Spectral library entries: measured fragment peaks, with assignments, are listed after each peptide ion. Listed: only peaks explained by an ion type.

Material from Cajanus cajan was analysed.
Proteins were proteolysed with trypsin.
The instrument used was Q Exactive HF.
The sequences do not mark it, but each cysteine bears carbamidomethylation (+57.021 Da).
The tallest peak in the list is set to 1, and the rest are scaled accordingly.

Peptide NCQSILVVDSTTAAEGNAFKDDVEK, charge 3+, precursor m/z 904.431
mz:275.081 int:1.00 [b2]
mz:276.155 int:0.17 [y2]
mz:403.140 int:0.26 [b3]
mz:472.160 int:0.55 [b4-18]
mz:490.172 int:0.18 [b4]
mz:733.373 int:0.16 [y6]
mz:841.896 int:0.17 [y16^2]
mz:948.945 int:0.44 [y18^2]
mz:1122.539 int:0.58 [y10]
mz:1251.587 int:0.22 [y11]
mz:1322.619 int:0.68 [y12]
mz:1393.659 int:0.21 [y13]
mz:1394.662 int:0.21 [y13 iso1]
mz:1494.717 int:0.16 [y14]
Estimated confidence: 0.99

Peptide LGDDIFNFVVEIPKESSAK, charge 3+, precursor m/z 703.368
mz:143.118 int:0.06 [a2]
mz:147.113 int:0.05 [y1]
mz:171.113 int:0.14 [b2]
mz:201.123 int:0.10 [y2-17]
mz:226.155 int:0.11 [PK internal]
mz:229.119 int:0.10 [DI internal]
mz:231.062 int:0.05 [DD internal]
mz:234.124 int:0.13 [FN-28 internal]
mz:262.119 int:0.39 [FN internal]
mz:286.139 int:0.13 [b3]
mz:288.083 int:0.17 [GDD internal]
mz:361.187 int:0.12 [NFV internal]
mz:373.173 int:0.11 [a4]
mz:373.706 int:0.08 [y7^2]
mz:383.158 int:0.04 [b4-18]
mz:392.213 int:0.10 [y4]
mz:401.167 int:0.32 [b4]
mz:409.187 int:0.20 [FNF internal]
mz:486.256 int:0.12 [y9-17^2]
mz:508.256 int:0.06 [FNFV internal]
mz:521.256 int:0.11 [y5]
mz:529.263 int:0.06 [PKESS internal]
mz:600.298 int:0.19 [PKESSA internal]
mz:649.352 int:0.06 [y6]
mz:728.393 int:0.07 [y7-18]
mz:746.404 int:1.00 [y7]
mz:859.490 int:0.26 [y8]
mz:970.521 int:0.06 [y9-18]
mz:988.531 int:0.36 [y9]
mz:1087.599 int:0.53 [y10]
mz:1186.668 int:0.20 [y11]
mz:1333.734 int:0.08 [y12]
Estimated confidence: 0.99

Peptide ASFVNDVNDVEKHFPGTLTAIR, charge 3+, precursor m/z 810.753
mz:175.119 int:0.12 [y1]
mz:219.149 int:0.15 [FV-28 internal]
mz:230.077 int:0.09 [ND internal]
mz:235.108 int:0.04 [SF internal]
mz:247.143 int:0.06 [FV internal]
mz:288.134 int:0.38 [b3-18]
mz:306.144 int:0.13 [b3]
mz:329.145 int:0.19 [VND internal]
mz:731.448 int:0.05 [y7]
mz:792.432 int:0.04 [y14^2]
mz:828.494 int:1.00 [y8]
mz:849.451 int:0.09 [y15^2]
mz:898.988 int:0.09 [y16^2]
mz:975.562 int:0.37 [y9]
mz:1005.010 int:0.10 [y18-17^2]
mz:1013.521 int:0.28 [y18^2]
mz:1063.051 int:0.08 [y19^2]
mz:1112.621 int:0.35 [y10]
mz:1240.716 int:0.10 [y11]
mz:1369.751 int:0.07 [y12]
Estimated confidence: 0.99

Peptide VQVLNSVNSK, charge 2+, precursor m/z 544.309
mz:130.087 int:0.19 [y1-17]
mz:147.113 int:0.22 [y1]
mz:200.139 int:0.23 [a2]
mz:211.108 int:0.56 [b2-17]
mz:228.134 int:1.00 [b2]
mz:327.203 int:0.22 [b3]
mz:331.161 int:0.22 [y3-17]
mz:348.188 int:0.60 [y3]
mz:447.257 int:0.16 [y4]
mz:534.288 int:0.35 [y5]
mz:648.332 int:0.42 [y6]
mz:761.412 int:0.49 [y7]
mz:860.485 int:0.83 [y8]
Estimated confidence: 0.99

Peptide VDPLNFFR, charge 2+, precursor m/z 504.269
mz:175.119 int:0.15 [y1]
mz:187.108 int:0.15 [a2]
mz:325.186 int:0.08 [PLN internal]
mz:469.258 int:0.11 [y3]
mz:566.271 int:0.11 [y4-17]
mz:583.297 int:1.00 [y4]
mz:696.382 int:0.84 [y5]
mz:793.434 int:0.78 [y6]
Estimated confidence: 0.99